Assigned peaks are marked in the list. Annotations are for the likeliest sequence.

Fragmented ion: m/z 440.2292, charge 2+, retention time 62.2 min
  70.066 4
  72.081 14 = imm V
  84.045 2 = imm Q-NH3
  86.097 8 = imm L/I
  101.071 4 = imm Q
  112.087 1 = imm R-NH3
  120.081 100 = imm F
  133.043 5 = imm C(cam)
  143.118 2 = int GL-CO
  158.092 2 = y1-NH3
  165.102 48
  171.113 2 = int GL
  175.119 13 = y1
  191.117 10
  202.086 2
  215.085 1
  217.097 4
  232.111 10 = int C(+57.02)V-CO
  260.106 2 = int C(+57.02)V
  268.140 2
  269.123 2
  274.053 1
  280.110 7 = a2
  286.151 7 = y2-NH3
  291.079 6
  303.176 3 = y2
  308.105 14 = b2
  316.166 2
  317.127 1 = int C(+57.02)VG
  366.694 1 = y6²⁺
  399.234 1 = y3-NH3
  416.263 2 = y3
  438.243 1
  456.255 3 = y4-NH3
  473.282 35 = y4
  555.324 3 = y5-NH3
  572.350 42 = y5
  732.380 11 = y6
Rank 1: FC(+57.02)VGLQR
How sure: 99%
Mods: carbamidomethylation on C2
Molecular formula: C38H62N12O10S
Calculated monoisotopic mass: 878.4433 Da
Mass error: +0.7 ppm
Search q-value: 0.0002
Source protein: creatine kinase (ckma, A2BHA3)
Residues: 253-259
Species: Danio rerio
Observed mass: 878.444 Da
Residues whose order the peaks leave open: none

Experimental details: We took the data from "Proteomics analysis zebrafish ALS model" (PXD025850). Species: Danio rerio. Recorded for this sample: material: whole larvae; time: 6 days post fertilization. Proteolysis: trypsin. The measurements were made on Q Exactive.